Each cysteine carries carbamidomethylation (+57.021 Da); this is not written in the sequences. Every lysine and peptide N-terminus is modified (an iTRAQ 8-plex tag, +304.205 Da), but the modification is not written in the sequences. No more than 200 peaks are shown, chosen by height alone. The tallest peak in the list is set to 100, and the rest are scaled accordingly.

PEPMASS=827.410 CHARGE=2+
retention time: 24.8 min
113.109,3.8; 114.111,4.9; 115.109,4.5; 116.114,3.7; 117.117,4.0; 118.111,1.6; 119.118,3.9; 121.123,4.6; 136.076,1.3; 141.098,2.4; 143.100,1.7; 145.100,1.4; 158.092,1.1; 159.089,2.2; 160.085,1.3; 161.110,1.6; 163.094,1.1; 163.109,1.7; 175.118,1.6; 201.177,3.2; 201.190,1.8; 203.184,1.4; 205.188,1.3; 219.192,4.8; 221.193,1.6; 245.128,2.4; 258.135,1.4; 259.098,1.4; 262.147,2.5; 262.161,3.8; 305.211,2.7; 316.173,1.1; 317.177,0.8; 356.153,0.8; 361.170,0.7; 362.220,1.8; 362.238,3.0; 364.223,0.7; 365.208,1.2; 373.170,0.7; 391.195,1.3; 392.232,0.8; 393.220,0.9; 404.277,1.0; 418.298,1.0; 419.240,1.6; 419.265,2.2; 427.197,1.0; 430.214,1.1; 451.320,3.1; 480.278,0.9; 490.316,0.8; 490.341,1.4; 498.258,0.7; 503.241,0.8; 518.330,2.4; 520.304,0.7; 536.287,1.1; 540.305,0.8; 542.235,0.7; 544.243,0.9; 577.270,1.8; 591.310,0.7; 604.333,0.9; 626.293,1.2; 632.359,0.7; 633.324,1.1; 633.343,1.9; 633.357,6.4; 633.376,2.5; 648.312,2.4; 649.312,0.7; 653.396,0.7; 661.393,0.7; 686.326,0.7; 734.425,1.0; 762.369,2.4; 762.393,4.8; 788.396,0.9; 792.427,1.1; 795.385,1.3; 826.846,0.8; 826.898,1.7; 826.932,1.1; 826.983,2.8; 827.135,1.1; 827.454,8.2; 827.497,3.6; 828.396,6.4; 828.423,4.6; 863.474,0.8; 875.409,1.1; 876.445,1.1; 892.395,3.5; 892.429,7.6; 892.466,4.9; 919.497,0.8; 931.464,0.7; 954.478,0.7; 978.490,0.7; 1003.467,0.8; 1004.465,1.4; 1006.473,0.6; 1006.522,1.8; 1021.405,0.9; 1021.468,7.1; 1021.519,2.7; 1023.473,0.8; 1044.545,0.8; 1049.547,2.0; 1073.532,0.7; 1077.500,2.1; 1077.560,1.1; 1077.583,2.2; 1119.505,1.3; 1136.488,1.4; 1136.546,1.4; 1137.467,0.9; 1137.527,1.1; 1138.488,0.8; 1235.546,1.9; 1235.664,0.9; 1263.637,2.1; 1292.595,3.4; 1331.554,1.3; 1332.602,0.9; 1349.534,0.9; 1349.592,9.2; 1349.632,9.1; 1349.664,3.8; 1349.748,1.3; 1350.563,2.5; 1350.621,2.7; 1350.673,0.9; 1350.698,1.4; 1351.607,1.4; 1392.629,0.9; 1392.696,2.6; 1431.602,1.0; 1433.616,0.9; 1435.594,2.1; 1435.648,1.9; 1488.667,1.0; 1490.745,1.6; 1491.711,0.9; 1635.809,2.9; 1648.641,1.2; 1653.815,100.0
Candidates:
1. GGVDEPFAWESR | very strong
Mods: only the fixed ones
Monoisotopic mass: 1652.8101 Da
Intensity explained: 52%
Precursor neutral mass: 1652.805 Da
Stretches of unproven order: none
Marked peaks:
175.12 y1 +R
262.15 y2 +S
391.20 y3 +E
577.27 y4 +W
648.31 y5 +A
795.39 y6 +F
892.43 y7 +P
1021.47 y8 +E
1136.49 y9 +D
1235.55 y10 +V
1292.60 y11 +G
362.24 b1 +G
419.27 b2 +G
518.33 b3 +V
633.36 b4 +D
762.39 b5 +E
1006.52 b7 +PF
1077.56 b8 +A
1263.64 b9 +W
1392.70 b10 +E
158.09 y1-NH3
245.13 y2-NH3
875.41 y7-NH3
1003.47 y8-H2O
1004.47 y8-NH3
1653.82 precursor
159.09 W immonium
305.21 cleaved tag
113.11 reporter ion
114.11 reporter ion
115.11 reporter ion
116.11 reporter ion
117.12 reporter ion
118.11 reporter ion
119.12 reporter ion
121.12 reporter ion
649.31 y5 isotope

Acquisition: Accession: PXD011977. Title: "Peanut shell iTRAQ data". The analysed material came from Arachis hypogaea. Conditions of this sample: run type: fraction series; material: shell; extract: high-pH reversed-phase peptide fraction; itraq channels: mixed treatment conditions. Cleaved with trypsin. Mass spectrometer: TripleTOF 5600.